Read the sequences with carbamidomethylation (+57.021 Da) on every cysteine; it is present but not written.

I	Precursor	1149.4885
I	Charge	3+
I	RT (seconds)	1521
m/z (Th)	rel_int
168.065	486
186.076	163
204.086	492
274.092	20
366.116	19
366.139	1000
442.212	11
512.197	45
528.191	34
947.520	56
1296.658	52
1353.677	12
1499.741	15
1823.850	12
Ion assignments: -
Candidates, best first: no confident match
Measured neutral mass: 3445.444 Da

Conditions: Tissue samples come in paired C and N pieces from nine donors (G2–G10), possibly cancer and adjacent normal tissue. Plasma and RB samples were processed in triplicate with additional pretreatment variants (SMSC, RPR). The protein sample was treated with trypsin for digestion. Method used for fragmentation: HCD.